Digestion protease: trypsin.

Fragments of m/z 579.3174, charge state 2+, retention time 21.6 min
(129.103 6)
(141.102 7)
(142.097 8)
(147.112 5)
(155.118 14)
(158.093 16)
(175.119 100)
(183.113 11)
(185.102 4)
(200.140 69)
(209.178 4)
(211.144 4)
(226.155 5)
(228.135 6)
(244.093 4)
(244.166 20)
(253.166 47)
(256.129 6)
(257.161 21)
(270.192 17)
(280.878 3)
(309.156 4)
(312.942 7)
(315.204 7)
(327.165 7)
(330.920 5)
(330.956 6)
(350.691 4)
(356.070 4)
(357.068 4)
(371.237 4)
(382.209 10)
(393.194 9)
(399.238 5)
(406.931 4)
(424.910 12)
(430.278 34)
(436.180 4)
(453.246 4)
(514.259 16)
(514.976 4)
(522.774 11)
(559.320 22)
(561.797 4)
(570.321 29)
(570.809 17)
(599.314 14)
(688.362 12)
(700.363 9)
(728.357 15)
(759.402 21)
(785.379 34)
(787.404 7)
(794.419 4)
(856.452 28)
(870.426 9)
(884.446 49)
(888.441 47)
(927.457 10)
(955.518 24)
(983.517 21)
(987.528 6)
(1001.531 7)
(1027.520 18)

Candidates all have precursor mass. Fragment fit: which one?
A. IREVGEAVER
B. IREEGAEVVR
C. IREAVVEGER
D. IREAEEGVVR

Choice D, IREAEEGVVR.

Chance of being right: 0.99
Marked peaks:
| m/z | ion |
|---|---|
| 158.093 | y(1)-NH3 |
| 175.119 | y(1) |
| 253.166 | b(2)-NH3 |
| 257.161 | y(2)-NH3 |
| 270.192 | b(2) |
| 371.237 | a(3) |
| 382.209 | b(3)-NH3 |
| 393.194 | b(7)++ |
| 399.238 | b(3) |
| 430.278 | y(4) |
| 453.246 | b(4)-NH3 |
| 514.259 | y(9)-NH3++ |
| 522.774 | y(9)++ |
| 559.320 | y(5) |
| 570.809 | prec-NH3++ |
| 599.314 | b(5) |
| 688.362 | y(6) |
| 700.363 | a(6) |
| 728.357 | b(6) |
| 759.402 | y(7) |
| 785.379 | b(7) |
| 856.452 | a(8) |
| 870.426 | y(8)-H2O |
| 884.446 | b(8) |
| 888.441 | y(8) |
| 955.518 | a(9) |
| 983.517 | b(9) |
| 1027.520 | y(9)-NH3 |